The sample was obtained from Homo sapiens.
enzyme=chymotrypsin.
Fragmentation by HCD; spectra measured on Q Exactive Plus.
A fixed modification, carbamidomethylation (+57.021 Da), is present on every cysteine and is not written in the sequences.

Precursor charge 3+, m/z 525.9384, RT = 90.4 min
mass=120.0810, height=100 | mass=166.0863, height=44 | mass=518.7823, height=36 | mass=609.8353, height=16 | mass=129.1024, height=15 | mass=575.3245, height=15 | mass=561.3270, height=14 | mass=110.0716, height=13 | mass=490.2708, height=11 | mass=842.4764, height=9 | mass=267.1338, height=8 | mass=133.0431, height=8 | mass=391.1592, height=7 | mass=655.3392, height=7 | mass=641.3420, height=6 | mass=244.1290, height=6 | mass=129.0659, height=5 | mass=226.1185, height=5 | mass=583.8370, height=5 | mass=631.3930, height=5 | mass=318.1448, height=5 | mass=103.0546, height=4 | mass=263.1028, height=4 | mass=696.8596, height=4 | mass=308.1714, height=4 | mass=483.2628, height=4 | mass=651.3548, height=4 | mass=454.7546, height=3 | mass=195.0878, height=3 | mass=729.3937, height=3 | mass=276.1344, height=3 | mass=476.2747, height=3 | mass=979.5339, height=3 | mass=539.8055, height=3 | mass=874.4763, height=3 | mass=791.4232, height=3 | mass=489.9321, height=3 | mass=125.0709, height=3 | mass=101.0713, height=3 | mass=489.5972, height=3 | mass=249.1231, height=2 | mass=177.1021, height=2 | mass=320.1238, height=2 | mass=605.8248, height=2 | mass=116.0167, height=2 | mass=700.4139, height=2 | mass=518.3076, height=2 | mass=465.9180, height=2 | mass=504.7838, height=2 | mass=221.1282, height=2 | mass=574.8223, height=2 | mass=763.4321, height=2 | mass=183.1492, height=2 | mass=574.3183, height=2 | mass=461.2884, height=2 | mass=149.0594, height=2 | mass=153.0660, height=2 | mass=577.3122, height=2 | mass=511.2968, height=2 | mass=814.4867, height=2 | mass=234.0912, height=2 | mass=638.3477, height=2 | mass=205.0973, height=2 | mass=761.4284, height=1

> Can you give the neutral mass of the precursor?
That works out to 1574.793 Da: (m/z − 1.00728) × 3.

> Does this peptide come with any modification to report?
No reportable modification.

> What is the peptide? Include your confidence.
AGFDKPILHGLCTF
Reliability: 99%

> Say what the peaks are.
a2 101.0713
imm(H) 110.0716
imm(F) 120.0810
b2 129.0659
imm(C(cam)) 133.0431
y1 166.0863
internal GF-CO 177.1021
internal HG 195.0878
internal GF 205.0973
internal DK 244.1290
y2-H2O 249.1231
internal FD 263.1028
y2 267.1338
b3 276.1344
internal LHG 308.1714
internal GFD 320.1238
b4 391.1592
internal PILH 461.2884
b9(2+) 490.2708
internal PILHG 518.3076
b10(2+) 518.7823
b11(2+) 575.3245
internal PILHGL 631.3930
b12(2+) 655.3392
b13-H2O(2+) 696.8596
b7 729.3937
a8 814.4867
b8 842.4764
b9 979.5339

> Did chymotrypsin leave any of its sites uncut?
3; cleavage was missed after F3, L8 and L11.

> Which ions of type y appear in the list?
y1 and y2.

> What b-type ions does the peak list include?
b2, b3, b4, b7, b8, b9, b10, b11 and b12.

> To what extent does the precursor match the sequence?
Referenced to the computed m/z of 525.9378, the error is +1.2 ppm.